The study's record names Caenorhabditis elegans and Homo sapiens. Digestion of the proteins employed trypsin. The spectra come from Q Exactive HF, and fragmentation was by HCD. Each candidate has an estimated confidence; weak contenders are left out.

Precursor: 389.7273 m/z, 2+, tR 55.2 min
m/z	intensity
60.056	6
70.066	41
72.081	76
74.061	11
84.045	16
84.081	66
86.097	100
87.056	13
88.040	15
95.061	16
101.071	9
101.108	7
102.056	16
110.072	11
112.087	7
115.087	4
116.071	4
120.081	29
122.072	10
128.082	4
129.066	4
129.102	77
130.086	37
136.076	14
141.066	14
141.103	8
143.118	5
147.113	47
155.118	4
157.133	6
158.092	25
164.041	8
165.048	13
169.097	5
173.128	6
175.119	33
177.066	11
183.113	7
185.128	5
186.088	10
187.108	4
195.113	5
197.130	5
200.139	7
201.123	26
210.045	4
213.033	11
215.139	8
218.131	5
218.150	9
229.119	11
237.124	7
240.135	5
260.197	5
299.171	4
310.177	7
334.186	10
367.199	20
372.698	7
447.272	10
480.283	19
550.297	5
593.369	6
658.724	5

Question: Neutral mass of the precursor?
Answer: It comes to 777.440 Da, via (m/z − 1.00728) × 2.

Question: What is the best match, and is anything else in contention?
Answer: {"NALLGYK": "99%"}

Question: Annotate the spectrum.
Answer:
84.081 K-17 immonium
86.097 L/I immonium
87.056 a1
101.108 K immonium
129.102 y1-18
130.086 y1-17
136.076 Y immonium
147.113 y1
158.092 a2
186.088 b2
299.171 b3
310.177 y2
367.199 y3
480.283 y4
593.369 y5